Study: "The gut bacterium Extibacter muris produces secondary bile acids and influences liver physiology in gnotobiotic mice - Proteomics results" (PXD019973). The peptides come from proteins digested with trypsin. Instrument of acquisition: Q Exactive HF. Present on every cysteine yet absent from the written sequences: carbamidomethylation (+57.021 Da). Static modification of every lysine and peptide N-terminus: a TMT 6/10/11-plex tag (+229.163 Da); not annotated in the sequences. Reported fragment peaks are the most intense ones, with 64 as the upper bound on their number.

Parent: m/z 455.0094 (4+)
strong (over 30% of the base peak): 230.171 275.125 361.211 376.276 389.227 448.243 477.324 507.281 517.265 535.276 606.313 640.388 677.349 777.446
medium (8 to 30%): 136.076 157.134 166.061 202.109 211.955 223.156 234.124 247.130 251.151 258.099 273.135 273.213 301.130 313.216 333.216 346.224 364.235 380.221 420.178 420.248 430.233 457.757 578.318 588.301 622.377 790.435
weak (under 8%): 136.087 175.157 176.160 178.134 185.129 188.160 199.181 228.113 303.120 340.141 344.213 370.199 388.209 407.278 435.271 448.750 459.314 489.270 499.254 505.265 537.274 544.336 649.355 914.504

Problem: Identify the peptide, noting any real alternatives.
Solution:
1) MSSAALIHHYTK, 99%

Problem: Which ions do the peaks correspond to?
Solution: imm. Y at 136.076, internal-AL-28 at 157.134, internal-AL at 185.129, internal-IH-28 at 223.156, tag ion at 230.171, internal-HH-28 at 247.130, internal-IH at 251.151, internal-HY-28 at 273.135, internal-HH at 275.125, internal-HY at 301.130, a1 at 333.216, b1 at 361.211, internal-LIH at 364.235, y1 at 376.276, y4-18(2+) at 380.221, internal-IHH at 388.209, y4(2+) at 389.227, a2 at 420.248, b2-18 at 430.233, internal-ALIH at 435.271, b2 at 448.243, y5-18(2+) at 448.750, y5(2+) at 457.757, y2-18 at 459.314, y2 at 477.324, a3 at 507.281, b3-18 at 517.265, b3 at 535.276, a4 at 578.318, b4-18 at 588.301, b4 at 606.313, y3-18 at 622.377, y3 at 640.388, a5 at 649.355, b5 at 677.349, y4 at 777.446, b6 at 790.435, y5 at 914.504

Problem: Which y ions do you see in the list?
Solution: y1, y2, y3, y4 and y5.

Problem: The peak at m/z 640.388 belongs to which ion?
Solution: m/z 640.388 represents y3, namely the last 3 residues (YTK), charge 1+.